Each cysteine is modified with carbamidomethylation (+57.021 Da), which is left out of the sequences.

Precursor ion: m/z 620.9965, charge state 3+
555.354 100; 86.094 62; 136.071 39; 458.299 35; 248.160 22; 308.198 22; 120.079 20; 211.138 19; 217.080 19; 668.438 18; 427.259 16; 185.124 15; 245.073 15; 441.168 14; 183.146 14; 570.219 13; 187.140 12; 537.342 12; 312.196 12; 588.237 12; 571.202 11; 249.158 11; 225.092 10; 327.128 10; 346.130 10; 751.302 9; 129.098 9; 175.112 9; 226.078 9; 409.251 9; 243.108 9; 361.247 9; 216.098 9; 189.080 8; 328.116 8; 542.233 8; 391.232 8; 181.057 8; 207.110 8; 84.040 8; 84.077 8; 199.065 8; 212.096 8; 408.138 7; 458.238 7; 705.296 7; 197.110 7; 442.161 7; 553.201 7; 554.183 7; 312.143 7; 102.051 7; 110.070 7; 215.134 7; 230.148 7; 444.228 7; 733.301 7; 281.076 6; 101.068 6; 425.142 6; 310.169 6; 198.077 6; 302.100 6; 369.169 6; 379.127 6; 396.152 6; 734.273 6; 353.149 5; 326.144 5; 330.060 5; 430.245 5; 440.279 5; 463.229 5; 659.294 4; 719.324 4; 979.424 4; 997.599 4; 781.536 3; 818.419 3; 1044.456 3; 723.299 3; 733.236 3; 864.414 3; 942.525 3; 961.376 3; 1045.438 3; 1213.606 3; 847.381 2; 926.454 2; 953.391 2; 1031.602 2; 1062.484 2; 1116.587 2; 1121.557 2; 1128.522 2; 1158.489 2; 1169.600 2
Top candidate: QNTDEYIDTILPPLTK
Assignment confidence: secure
Chemical formula: C83H133N19O29; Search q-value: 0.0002; Neutral mass: 1859.968 Da; Stretches of unproven order: Q1-N2, T3-E5, T15-K16
Marked peaks: 86.094 is Imm-L/I | 101.068 is a1+ | 216.098 is internal NT | 217.080 is internal TD | 225.092 is b2-H2O+ | 226.078 is b2-NH3+ | 230.148 is y2-H2O+ | 243.108 is b2+ | 248.160 is y2+ | 308.198 is internal LPP | 312.196 is internal PLT | 326.144 is b3-H2O+ | 327.128 is b3-NH3+ | 328.116 is internal TDE-H2O | 346.130 is internal TDE | 361.247 is y3+ | 408.138 is internal DEY | 409.251 is internal PPLT | 440.279 is y4-H2O+ | 441.168 is b4-H2O+ | 442.161 is b4-NH3+ | 458.299 is y4+ | 537.342 is y5-H2O+ | 555.354 is y5+ | 570.219 is b5-H2O+ | 571.202 is b5-NH3+ | 588.237 is b5+ | 668.438 is y6+ | 723.299 is a6+ | 733.301 is b6-H2O+ | 734.273 is b6-NH3+ | 751.302 is b6+ | 781.536 is y7+ | 847.381 is b7-NH3+ | 864.414 is b7+ | 961.376 is b8-H2O+ | 979.424 is b8+ | 997.599 is y9+ | 1062.484 is b9-H2O+

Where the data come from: Proteins were cut into peptides with trypsin.